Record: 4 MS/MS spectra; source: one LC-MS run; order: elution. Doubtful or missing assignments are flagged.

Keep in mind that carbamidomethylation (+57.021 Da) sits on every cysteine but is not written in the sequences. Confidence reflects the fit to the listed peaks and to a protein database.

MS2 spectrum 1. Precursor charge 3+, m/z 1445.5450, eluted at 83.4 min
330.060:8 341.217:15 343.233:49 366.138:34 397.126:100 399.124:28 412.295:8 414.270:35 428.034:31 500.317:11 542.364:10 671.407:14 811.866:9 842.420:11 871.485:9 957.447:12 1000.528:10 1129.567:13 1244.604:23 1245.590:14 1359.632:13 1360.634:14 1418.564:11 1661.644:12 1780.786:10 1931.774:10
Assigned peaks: y3+ (343.233); y4+ (414.270); y5+ (542.364); y6+ (671.407); y8+ (871.485); y9+ (1000.528); y10+ (1129.567); y11+ (1244.604); y12+ (1359.632); b4+ (412.295); b8+ (842.420); b9+ (957.447); b15+ (1661.644); y12+ iso1 (1360.634)
Call: VKLAADEDDDDDDEDDDDEDDDDDDFDDEEAEEKAPVK via the M+3 peak
Est. probability: 90%
Also possible: none in contention

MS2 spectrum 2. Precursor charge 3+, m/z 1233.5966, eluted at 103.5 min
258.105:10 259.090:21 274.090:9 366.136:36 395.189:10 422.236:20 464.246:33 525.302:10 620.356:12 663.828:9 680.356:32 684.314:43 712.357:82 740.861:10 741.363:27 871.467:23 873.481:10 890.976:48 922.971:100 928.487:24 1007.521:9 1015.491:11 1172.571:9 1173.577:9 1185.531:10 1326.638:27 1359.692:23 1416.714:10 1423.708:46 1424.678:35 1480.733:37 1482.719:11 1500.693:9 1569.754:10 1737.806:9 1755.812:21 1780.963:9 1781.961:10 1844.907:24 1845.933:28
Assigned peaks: y6+ (620.356); y9+ (871.467); y10+ (928.487); y12+ (1172.571); y14+ (1326.638); y14++ (663.828); y15+ (1423.708); y15++ (712.357); y16+ (1480.733); y16++ (740.861); y20+ (1844.907); y20++ (922.971); y15-CH4SO++ (680.356); y20-CH4SO++ (890.976); b5-H3PO4+ (525.302); b15-H3PO4+ (1500.693); b18-H3PO4+ (1755.812); internal VVS[Phospho] (366.136); internal PGPLG (422.236); internal PPATP (464.246); y16++ iso1 (741.363); y12+ iso1 (1173.577)
Call: EKVVS[Phospho]PPATPDNPADSPAPGPLGPPGPM[Oxidation]GPPGPPGPPR via the M+1 peak
Est. probability: 45%
Also possible: EKVVSPPAT[Phospho]PDNPADSPAPGPLGPPGPM[Oxidation]GPPGPPGPPR via the M+1 peak (confidence 5%)
Too few site-determining ions to place the modification firmly.

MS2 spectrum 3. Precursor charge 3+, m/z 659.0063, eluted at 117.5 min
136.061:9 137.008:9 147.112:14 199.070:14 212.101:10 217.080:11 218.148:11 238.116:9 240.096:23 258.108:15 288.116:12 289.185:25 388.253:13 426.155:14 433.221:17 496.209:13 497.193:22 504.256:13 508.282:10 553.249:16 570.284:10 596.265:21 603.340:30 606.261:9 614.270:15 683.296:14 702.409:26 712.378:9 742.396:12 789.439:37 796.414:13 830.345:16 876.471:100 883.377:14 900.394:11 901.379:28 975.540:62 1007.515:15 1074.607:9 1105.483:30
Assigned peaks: y1+ (147.112); y2+ (218.148); y3+ (289.185); y4+ (388.253); y6+ (603.340); y7+ (702.409); y8+ (789.439); y9+ (876.471); y10+ (975.540); y11+ (1074.607); b2+ (258.108); b6+ (614.270); b8+ (830.345); b9+ (901.379); b2-H2O+ (240.096); b4-H2O+ (426.155); b5-H2O+ (497.193); b6-H2O+ (596.265); b7-H2O+ (683.296); b9-H2O+ (883.377); internal SE-H2O (199.070); internal SE (217.080); internal SEA (288.116)
Call: EQAN[Deamidated]AVSEAVVSSVNTVAAK
Est. probability: 95%
Also possible: none in contention

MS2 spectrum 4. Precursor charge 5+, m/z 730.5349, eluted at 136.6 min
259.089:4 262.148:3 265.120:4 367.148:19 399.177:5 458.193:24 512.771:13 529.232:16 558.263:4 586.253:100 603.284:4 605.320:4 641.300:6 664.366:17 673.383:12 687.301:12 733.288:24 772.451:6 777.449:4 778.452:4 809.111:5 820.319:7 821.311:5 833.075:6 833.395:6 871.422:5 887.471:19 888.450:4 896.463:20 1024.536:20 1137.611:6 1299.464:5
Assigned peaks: y7+ (673.383); y8+ (772.451); y9+ (887.471); y10+ (1024.536); y10++ (512.771); y11+ (1137.611); y17++ (896.463); y23+++ (833.075); b4+ (458.193); b5+ (529.232); b5++ (265.120); b6+ (586.253); b7+ (733.288); b7++ (367.148); b8+ (820.319)
Call: RGEDAGM[Oxidation]SSEDDGLPRS[Phospho]PPEMSLLHDVGPGTTIK via the M+1 peak
Est. probability: 70%
Also possible: RGEDAGM[Oxidation]SS[Phospho]EDDGLPRSPPEMSLLHDVGPGTTIK via the M+1 peak (confidence 15%)
Too few site-determining ions to place the modification firmly.

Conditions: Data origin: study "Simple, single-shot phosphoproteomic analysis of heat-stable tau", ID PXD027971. Species listed for the study: Macaca mulatta and Rattus norvegicus. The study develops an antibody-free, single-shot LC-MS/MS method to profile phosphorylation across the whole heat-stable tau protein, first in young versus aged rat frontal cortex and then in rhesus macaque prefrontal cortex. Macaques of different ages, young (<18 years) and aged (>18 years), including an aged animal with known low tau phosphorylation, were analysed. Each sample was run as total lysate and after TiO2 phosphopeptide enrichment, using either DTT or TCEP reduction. Experimental condition: material: dorsolateral prefrontal cortex; time: 7 years of age; age group: young; extract: heat-stable fraction, TiO2 phosphopeptide enrichment. The digestion used trypsin. Run on Q Exactive.